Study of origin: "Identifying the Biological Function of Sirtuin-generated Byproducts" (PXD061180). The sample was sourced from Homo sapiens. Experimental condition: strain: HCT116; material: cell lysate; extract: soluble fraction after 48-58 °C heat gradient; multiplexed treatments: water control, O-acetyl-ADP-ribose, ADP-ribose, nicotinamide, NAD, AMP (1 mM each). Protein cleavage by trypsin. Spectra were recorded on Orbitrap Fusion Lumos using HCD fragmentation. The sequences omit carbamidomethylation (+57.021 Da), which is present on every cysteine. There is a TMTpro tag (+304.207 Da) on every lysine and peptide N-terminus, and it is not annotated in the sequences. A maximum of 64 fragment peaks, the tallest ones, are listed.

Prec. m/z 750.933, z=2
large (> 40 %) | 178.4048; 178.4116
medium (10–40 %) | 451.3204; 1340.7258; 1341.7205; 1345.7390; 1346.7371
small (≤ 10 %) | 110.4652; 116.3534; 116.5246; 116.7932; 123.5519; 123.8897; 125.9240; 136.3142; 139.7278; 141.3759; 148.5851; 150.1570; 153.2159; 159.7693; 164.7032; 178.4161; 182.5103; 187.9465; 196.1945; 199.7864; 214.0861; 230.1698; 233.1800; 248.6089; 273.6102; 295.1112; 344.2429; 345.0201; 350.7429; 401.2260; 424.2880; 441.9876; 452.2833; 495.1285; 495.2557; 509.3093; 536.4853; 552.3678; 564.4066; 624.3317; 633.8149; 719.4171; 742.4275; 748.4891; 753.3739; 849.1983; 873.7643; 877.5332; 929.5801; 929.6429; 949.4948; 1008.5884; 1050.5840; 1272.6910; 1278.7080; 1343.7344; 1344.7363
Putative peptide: FGDEPVTK 0.90
Modifications: only the fixed ones; Formula: C56[13C]14H111N11[15N]4O20; Theoretical neutral mass: 1499.8481 Da; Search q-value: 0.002; From protein: Acetyl-coenzyme A synthetase, cytoplasmic (ACSS2, Q9NR19); Location: 419-426; Species: Homo sapiens
Annotation:
- y1+, 451.3204
- y4+, 748.4891
- b4+, 753.3739
- b1+, 452.2833
- y2+, 552.3678
- b3+, 624.3317
- y5+, 877.5332
- b6+, 949.4948
- a1+, 424.2880
- b2+, 509.3093